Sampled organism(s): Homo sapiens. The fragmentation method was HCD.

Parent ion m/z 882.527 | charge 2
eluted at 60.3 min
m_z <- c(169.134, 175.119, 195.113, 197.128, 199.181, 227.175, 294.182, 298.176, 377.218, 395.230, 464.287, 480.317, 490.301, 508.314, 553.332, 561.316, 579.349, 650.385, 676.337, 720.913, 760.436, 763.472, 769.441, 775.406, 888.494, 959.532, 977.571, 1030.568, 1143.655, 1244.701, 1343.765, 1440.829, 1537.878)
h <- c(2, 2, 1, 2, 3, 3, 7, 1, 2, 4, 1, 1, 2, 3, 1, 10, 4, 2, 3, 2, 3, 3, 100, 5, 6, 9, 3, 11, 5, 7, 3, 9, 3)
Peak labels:
y1 +R: 175.12
y4 +SWL: 561.32
y5 +D: 676.34
y6 +V: 775.41
y7 +L: 888.49
y8 +A: 959.53
y9 +A: 1030.57
y10 +L: 1143.66
y11 +T: 1244.70
y12 +V: 1343.77
y13 +P: 1440.83
y13++: 720.91
y14 +P: 1537.88
y14++: 769.44
b2 +LL: 227.18
y14-H2O++: 760.44
a2: 199.18
int. PV-CO: 169.13
int. PP: 195.11
int. PV: 197.13
int. PPV: 294.18
int. PVT: 298.18
int. PPVT: 395.23
int. PPVTL: 508.31
int. PVTLAA: 553.33
int. PPVTLA: 579.35
Rank 1: LLPPVTLAALVDSWLR
Match probability: 0.99
Share of listed intensity explained: 94%
Backbone bonds with an ion: 12 of 15
Species: Homo sapiens
Neutral mass: 1763.039 Da
Residues the ladder does not order: S13-L15